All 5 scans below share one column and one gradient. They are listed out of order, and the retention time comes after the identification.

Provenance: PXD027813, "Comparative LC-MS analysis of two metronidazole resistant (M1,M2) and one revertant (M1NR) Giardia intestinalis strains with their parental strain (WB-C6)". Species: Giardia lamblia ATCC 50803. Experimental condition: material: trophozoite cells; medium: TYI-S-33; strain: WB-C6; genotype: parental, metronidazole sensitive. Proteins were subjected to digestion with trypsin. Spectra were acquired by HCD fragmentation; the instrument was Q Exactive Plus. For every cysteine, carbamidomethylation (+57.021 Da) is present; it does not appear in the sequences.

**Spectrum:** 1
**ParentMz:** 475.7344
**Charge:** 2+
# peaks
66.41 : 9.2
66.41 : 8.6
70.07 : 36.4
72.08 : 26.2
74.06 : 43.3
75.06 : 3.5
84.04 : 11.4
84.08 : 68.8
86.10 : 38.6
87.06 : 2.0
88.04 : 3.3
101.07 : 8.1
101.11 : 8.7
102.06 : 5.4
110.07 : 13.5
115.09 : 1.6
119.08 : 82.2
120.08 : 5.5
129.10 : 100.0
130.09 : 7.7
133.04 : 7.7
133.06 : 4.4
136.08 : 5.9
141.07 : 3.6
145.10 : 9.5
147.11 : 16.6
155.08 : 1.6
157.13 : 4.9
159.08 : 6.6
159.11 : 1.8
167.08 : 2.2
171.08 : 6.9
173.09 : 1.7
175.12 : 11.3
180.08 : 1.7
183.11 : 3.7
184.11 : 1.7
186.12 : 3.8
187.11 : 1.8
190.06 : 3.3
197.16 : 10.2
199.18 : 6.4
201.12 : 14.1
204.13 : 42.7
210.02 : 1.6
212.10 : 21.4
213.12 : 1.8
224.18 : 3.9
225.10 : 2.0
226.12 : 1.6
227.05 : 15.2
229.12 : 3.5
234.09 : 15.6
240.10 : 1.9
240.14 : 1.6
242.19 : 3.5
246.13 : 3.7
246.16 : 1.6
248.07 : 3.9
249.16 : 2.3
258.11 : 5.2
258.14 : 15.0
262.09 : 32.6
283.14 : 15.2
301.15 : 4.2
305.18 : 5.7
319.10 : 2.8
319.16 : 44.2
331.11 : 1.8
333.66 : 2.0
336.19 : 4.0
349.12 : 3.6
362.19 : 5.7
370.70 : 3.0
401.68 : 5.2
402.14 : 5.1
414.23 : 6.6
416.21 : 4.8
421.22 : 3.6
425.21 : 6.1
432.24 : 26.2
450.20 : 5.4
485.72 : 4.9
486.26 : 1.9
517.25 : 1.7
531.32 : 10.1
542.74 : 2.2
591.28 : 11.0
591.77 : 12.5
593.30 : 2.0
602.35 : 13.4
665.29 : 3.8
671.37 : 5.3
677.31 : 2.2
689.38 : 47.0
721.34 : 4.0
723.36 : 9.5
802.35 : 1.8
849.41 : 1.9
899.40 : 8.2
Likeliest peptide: TCSAVIN[Deamidated]GK (0.99)
Matched peaks: {"147.11": "y1", "204.13": "y2", "319.16": "y3", "432.24": "y4", "531.32": "y5", "602.35": "y6", "689.38": "y7", "849.41": "y8", "425.21": "y8^2", "262.09": "b2", "349.12": "b3", "129.10": "y1-H2O", "130.09": "y1-NH3", "186.12": "y2-H2O", "187.11": "y2-NH3", "301.15": "y3-H2O", "414.23": "y4-H2O", "671.37": "y7-H2O", "336.19": "y7-H2O^2", "416.21": "y8-H2O^2", "331.11": "b3-H2O", "402.14": "b4-H2O", "74.06": "a1", "234.09": "a2", "240.14": "int SAV-H2O", "258.14": "int SAV", "319.10": "int CSA", "72.08": "immonium V", "84.08": "immonium K-NH3", "86.10": "immonium L/I", "101.11": "immonium K", "133.04": "immonium C(cam)"}
Elution time: 16.3 minutes

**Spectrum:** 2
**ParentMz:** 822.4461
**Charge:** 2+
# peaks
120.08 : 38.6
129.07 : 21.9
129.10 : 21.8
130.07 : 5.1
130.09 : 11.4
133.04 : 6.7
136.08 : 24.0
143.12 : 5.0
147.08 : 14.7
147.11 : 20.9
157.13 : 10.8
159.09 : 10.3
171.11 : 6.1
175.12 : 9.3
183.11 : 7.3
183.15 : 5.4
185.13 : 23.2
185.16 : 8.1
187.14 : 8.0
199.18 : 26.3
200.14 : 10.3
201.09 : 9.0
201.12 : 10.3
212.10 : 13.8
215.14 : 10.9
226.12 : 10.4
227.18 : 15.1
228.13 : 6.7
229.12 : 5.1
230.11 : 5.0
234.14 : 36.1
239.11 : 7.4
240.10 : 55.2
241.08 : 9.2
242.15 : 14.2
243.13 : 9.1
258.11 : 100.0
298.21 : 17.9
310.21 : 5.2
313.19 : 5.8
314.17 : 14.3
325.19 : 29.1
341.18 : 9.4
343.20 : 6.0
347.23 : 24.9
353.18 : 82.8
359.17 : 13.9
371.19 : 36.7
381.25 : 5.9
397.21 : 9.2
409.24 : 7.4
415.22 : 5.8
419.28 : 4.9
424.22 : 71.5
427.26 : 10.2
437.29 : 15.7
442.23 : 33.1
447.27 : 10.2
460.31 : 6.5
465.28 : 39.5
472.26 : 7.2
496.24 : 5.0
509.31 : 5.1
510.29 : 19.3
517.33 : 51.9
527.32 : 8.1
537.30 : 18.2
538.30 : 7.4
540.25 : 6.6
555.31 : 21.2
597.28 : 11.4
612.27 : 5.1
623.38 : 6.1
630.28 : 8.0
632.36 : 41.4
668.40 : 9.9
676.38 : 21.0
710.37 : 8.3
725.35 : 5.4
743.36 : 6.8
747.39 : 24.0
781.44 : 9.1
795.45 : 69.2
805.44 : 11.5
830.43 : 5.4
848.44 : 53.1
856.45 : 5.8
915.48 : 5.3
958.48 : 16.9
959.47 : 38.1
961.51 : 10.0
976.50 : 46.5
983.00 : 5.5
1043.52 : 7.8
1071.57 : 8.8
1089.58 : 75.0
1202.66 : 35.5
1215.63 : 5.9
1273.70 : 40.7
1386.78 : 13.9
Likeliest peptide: EQIALLQTDN[Deamidated]GILSK (0.99)
Matched peaks: {"147.11": "y1", "234.14": "y2", "347.23": "y3", "460.31": "y4", "517.33": "y5", "632.36": "y6", "747.39": "y7", "848.44": "y8", "976.50": "y9", "1089.58": "y10", "1202.66": "y11", "1273.70": "y12", "1386.78": "y13", "258.11": "b2", "371.19": "b3", "442.23": "b4", "555.31": "b5", "668.40": "b6", "129.10": "y1-H2O", "130.09": "y1-NH3", "830.43": "y8-H2O", "958.48": "y9-H2O", "959.47": "y9-NH3", "1071.57": "y10-H2O", "240.10": "b2-H2O", "241.08": "b2-NH3", "353.18": "b3-H2O", "424.22": "b4-H2O", "537.30": "b5-H2O", "230.11": "a2", "343.20": "a3", "527.32": "a5", "143.12": "int GI-CO", "157.13": "int IA-CO", "171.11": "int GI", "183.11": "int LS-H2O", "185.13": "int IA", "199.18": "int LL-CO", "201.12": "int LS", "227.18": "int LL", "242.15": "int QI", "298.21": "int IAL", "313.19": "int QIA"}
Elution time: 84.1 minutes

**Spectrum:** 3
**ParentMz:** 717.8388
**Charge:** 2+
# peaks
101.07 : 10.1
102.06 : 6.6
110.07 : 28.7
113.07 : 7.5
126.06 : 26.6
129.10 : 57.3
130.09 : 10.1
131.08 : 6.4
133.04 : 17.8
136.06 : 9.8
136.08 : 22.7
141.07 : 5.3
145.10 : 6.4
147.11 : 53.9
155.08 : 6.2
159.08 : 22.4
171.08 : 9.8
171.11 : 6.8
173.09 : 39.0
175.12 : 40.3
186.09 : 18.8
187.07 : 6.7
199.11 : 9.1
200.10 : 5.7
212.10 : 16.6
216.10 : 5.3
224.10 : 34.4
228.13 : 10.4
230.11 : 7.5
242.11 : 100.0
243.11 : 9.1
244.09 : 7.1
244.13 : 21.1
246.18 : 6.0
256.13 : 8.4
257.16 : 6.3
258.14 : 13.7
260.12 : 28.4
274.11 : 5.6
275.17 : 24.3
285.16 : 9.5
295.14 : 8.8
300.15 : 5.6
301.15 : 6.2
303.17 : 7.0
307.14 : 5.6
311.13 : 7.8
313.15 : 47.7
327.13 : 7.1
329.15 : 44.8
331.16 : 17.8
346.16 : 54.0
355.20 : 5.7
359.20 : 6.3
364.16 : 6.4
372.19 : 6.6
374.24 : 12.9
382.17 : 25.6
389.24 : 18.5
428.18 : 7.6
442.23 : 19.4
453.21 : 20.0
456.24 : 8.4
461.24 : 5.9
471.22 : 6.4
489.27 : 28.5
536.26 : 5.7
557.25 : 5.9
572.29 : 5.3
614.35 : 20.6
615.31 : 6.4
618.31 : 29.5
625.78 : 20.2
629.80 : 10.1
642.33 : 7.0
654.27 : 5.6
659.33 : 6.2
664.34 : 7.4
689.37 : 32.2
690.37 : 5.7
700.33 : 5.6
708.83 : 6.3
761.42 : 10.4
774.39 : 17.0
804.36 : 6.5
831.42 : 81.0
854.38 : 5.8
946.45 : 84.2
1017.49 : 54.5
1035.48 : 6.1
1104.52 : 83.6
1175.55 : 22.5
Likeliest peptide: ASTASADGGVEDVQK (0.99)
Matched peaks: {"147.11": "y1", "275.17": "y2", "374.24": "y3", "489.27": "y4", "618.31": "y5", "774.39": "y7", "831.42": "y8", "946.45": "y9", "1017.49": "y10", "1104.52": "y11", "1175.55": "y12", "159.08": "b2", "260.12": "b3", "331.16": "b4", "129.10": "y1-H2O", "130.09": "y1-NH3", "257.16": "y2-H2O", "258.14": "y2-NH3", "629.80": "y13-H2O^2", "141.07": "b2-H2O", "242.11": "b3-H2O", "313.15": "b4-H2O", "471.22": "b6-H2O", "131.08": "a2", "708.83": "precursor-H2O^2", "145.10": "int TA-CO", "155.08": "int TA-H2O", "173.09": "int TA", "187.07": "int AD", "212.10": "int ASA-H2O", "228.13": "int VQ", "230.11": "int ASA", "244.09": "int ADG", "274.11": "int SAD", "329.15": "int DGGV", "101.07": "immonium Q", "102.06": "immonium E"}
Elution time: 25.5 minutes

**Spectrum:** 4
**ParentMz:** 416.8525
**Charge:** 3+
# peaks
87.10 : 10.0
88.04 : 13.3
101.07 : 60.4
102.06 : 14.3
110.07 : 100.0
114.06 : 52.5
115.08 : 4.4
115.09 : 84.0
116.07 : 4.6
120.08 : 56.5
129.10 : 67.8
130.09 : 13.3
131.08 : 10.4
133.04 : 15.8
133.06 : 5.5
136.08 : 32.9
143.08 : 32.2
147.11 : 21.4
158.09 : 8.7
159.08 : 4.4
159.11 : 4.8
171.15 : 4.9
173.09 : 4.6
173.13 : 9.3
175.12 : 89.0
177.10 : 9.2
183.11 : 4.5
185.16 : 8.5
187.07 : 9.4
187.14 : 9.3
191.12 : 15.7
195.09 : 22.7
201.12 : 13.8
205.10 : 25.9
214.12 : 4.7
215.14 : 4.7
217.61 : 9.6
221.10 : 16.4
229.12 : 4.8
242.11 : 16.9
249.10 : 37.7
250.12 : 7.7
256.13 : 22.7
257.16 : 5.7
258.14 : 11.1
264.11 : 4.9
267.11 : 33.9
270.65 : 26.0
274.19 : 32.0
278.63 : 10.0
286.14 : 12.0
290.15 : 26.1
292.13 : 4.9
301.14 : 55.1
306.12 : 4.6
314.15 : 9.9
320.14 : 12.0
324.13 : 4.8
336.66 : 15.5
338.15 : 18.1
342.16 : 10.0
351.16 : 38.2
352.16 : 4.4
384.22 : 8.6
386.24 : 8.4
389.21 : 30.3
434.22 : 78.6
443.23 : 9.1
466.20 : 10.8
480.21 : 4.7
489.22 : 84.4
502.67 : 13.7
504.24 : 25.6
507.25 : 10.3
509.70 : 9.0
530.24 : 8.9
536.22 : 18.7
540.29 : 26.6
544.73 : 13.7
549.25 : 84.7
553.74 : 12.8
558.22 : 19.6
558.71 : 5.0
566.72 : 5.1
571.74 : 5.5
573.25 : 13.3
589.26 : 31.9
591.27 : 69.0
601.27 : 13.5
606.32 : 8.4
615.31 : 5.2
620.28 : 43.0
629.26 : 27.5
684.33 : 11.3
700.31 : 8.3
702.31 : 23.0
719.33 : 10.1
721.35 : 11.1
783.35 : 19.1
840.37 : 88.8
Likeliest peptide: AAEHGYADCVR (0.99)
Matched peaks: {"175.12": "y1", "274.19": "y2", "434.22": "y3", "217.61": "y3^2", "549.25": "y4", "620.28": "y5", "783.35": "y6", "840.37": "y7", "489.22": "y8^2", "553.74": "y9^2", "589.26": "y10^2", "143.08": "b2", "205.10": "b4^2", "466.20": "b5", "629.26": "b6", "700.31": "b7", "158.09": "y1-NH3", "257.16": "y2-NH3", "480.21": "y8-H2O^2", "544.73": "y9-H2O^2", "115.09": "a2", "159.08": "int AD-CO", "187.07": "int AD", "195.09": "int HG", "249.10": "int EH-H2O", "267.11": "int EH", "292.13": "int GYA", "306.12": "int EHG-H2O", "320.14": "int AEH-H2O", "324.13": "int EHG", "338.15": "int AEH", "88.04": "immonium D", "102.06": "immonium E", "110.07": "immonium H", "133.04": "immonium C(cam)", "136.08": "immonium Y"}
Elution time: 19.2 minutes

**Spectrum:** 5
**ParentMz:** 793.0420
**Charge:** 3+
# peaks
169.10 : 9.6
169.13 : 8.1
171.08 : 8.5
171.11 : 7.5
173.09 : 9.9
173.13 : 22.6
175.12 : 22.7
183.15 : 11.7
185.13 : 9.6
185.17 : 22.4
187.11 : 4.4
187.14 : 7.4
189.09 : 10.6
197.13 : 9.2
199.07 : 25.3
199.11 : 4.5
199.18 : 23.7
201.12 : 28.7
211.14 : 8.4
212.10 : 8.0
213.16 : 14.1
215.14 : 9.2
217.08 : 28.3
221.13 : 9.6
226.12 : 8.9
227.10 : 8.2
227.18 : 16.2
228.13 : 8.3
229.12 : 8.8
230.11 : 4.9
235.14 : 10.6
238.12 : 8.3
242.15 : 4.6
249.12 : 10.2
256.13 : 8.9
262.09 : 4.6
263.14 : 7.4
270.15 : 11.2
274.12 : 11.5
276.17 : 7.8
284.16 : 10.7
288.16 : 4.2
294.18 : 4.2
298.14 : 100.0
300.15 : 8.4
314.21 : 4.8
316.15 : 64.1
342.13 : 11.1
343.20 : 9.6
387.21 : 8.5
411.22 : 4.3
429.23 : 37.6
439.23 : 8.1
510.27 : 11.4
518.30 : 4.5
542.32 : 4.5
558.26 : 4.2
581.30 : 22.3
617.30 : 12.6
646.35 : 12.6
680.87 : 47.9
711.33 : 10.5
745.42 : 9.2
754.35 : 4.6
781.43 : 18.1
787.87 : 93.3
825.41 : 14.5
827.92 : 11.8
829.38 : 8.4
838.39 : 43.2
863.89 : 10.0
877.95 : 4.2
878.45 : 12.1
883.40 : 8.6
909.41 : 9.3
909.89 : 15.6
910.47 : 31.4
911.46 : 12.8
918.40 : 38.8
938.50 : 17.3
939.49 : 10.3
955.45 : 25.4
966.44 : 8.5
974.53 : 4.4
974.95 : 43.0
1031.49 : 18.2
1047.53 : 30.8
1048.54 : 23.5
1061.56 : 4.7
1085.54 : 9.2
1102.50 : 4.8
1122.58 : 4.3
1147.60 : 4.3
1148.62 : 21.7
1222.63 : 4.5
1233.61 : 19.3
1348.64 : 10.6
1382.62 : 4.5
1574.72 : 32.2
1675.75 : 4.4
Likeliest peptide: DTVILCTPEDWHETVAAYTR (0.99)
Matched peaks: {"175.12": "y1", "276.17": "y2", "439.23": "y3", "510.27": "y4", "581.30": "y5", "781.43": "y7", "910.47": "y8", "1047.53": "y9", "1233.61": "y10", "617.30": "y10^2", "1348.64": "y11", "1574.72": "y13", "787.87": "y13^2", "838.39": "y14^2", "918.40": "y15^2", "974.95": "y16^2", "1031.49": "y17^2", "217.08": "b2", "316.15": "b3", "429.23": "b4", "542.32": "b5", "829.38": "y14-H2O^2", "909.41": "y15-H2O^2", "909.89": "y15-NH3^2", "966.44": "y16-NH3^2", "199.07": "b2-H2O", "298.14": "b3-H2O", "411.22": "b4-H2O", "189.09": "a2", "288.16": "a3", "171.11": "int VA", "173.13": "int TV-CO", "185.17": "int VI-CO", "199.11": "int TP", "199.18": "int IL-CO", "201.12": "int TV", "213.16": "int VI", "227.10": "int PE", "227.18": "int IL", "242.15": "int VAA", "262.09": "int CT", "274.12": "int LC", "314.21": "int TVI", "342.13": "int PED", "343.20": "int TVAA", "387.21": "int ILC"}
Elution time: 89.4 minutes